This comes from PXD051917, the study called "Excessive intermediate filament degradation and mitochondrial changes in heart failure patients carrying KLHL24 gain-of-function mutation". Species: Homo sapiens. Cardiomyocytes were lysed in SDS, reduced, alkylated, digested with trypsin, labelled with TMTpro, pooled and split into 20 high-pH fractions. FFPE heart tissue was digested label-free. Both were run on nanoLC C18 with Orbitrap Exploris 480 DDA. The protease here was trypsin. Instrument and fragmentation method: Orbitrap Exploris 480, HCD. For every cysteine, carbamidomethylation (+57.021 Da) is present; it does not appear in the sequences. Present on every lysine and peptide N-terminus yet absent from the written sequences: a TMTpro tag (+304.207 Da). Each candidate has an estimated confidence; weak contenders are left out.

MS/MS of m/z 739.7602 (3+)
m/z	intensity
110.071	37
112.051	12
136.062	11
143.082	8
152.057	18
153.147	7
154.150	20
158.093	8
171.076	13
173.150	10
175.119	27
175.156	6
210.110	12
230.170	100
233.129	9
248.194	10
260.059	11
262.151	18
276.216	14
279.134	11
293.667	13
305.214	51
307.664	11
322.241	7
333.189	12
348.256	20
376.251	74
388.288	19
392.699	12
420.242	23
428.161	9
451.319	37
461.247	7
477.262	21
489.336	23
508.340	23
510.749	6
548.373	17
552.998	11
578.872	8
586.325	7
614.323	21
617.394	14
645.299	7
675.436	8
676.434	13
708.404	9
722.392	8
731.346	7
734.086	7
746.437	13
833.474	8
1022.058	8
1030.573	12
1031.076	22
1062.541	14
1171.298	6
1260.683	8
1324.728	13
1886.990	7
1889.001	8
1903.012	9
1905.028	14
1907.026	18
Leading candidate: AIQESNDTNKGK
Estimated probability: 99%
Alternative assignments: n/a
Mods: only the fixed ones
Formula: C76[13C]21H164N20[15N]6O31
Calculated monoisotopic mass: 2216.2582 Da
Share of listed intensity explained: 28%
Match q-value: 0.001
Protein: UPF0729 protein C18orf32 (C18orf32, Q8TCD1)
Position in protein: 40-51
Neutral mass: 2216.259 Da
Order not fixed by the main ion series: N6-D7, T8-K10
Labelled peaks:
110.071	37	?
112.051	12	?
136.062	11	?
143.082	8	?
152.057	18	?
153.147	7	?
154.150	20	?
158.093	8	?
171.076	13	?
173.150	10	?
175.119	27	?
175.156	6	?
210.110	12	?
230.170	100	?
233.129	9	?
248.194	10	?
260.059	11	?
262.151	18	?
276.216	14	?
279.134	11	?
293.667	13	?
305.214	51	whole tag
307.664	11	?
322.241	7	?
333.189	12	?
348.256	20	a1+
376.251	74	b1+
388.288	19	?
392.699	12	?
420.242	23	?
428.161	9	?
451.319	37	y1+
461.247	7	?
477.262	21	?
489.336	23	b2+
508.340	23	y2+
510.749	6	?
548.373	17	?
552.998	11	?
578.872	8	?
586.325	7	?
614.323	21	?
617.394	14	b3+
645.299	7	?
675.436	8	?
676.434	13	?
708.404	9	?
722.392	8	?
731.346	7	?
734.086	7	precursor-NH3+++
746.437	13	b4+
833.474	8	b5+
1022.058	8	?
1030.573	12	?
1031.076	22	?
1062.541	14	b7+
1171.298	6	?
1260.683	8	?
1324.728	13	?
1886.990	7	?
1889.001	8	?
1903.012	9	?
1905.028	14	?
1907.026	18	?